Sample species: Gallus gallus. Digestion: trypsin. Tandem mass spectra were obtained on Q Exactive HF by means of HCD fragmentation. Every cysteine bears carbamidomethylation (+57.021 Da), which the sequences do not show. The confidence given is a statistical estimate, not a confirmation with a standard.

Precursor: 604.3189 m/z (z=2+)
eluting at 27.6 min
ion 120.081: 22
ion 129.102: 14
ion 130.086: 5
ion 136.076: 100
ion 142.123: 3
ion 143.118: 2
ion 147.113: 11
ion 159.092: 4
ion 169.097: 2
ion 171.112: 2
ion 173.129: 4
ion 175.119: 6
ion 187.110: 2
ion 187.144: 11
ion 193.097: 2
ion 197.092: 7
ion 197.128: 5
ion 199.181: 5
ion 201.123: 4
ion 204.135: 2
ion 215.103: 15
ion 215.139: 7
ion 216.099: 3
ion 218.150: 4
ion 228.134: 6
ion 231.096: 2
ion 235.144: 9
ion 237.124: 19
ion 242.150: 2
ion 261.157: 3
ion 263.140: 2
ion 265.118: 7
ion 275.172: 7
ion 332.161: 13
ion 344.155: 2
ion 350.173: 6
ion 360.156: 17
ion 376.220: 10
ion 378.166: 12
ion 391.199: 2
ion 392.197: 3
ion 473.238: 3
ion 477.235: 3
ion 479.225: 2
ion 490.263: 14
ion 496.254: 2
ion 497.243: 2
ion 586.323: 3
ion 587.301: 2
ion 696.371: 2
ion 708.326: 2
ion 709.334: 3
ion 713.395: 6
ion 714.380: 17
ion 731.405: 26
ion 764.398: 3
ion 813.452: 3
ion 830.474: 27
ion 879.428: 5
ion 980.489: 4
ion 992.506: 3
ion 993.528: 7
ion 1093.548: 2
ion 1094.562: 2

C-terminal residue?
The residue is lysine (K).

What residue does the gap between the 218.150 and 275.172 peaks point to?
The residue mass of glycine (G) is 57.021, which matches the gap of 57.022.

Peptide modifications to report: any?
Yes. Reportable: acetylation on the N-terminus.

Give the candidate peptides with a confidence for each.
[Acetyl]-ATYVQLNTGAK (99%)

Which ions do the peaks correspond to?
129.102: y_1-H2O
130.086: y_1-NH3
136.076: imm. Y
147.113: y_1
187.110: a_2
197.092: b_2-H2O
201.123: y_2-NH3
215.103: b_2
216.099: int. NT
218.150: y_2
228.134: int. VQ
235.144: int. YV-CO
237.124: y_5-NH3++
242.150: int. QL
263.140: int. YV
265.118: int. TY
275.172: y_3
344.155: int. NTGA
350.173: a_3
360.156: b_3-H2O
376.220: y_4
378.166: b_3
391.199: int. YVQ
473.238: y_5-NH3
477.235: b_4
490.263: y_5
586.323: y_6-NH3
713.395: y_7-H2O
714.380: y_7-NH3
731.405: y_7
813.452: y_8-NH3
830.474: y_8

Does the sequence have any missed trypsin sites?
Zero missed sites.

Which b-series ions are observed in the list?
b2, b3 and b4.

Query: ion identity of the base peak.
m/z 136.076, ion imm. Y, the immonium ion of tyrosine.